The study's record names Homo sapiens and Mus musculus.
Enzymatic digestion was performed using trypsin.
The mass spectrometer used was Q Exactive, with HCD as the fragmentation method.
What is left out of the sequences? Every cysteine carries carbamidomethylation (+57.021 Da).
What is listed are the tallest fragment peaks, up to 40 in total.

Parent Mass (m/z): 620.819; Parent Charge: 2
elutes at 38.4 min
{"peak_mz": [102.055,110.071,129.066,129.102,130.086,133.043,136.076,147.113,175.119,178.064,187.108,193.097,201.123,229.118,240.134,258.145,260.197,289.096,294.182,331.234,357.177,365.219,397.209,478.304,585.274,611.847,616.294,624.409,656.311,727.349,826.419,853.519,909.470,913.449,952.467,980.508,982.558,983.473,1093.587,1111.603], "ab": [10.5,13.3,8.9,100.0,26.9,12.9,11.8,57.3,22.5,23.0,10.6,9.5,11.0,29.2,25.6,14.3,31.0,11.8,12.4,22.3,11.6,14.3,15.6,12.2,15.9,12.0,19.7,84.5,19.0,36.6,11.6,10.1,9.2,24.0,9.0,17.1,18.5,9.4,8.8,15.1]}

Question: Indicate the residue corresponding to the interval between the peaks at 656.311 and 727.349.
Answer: The spacing comes out at 71.038. That corresponds to alanine (A), residue mass 71.037.

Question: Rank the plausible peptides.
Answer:
* IDVSVAAGHTDR (near certain)

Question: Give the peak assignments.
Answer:
y1	175.119
y5	585.274
y6	656.311
y7	727.349
y8	826.419
y9	913.449
b2	229.118
b4-H2O	397.209
a2	201.123
Imm-H	110.071
Probable second peptide in the scan: KEETQPPVALK [z=2] - y1 147.113, b2 258.145, y2 260.197, y3 331.234, b5 616.294, y6 624.409, y8 853.519, b8 909.470, b9 980.508, y9 982.558, b10 1093.587, y10 1111.603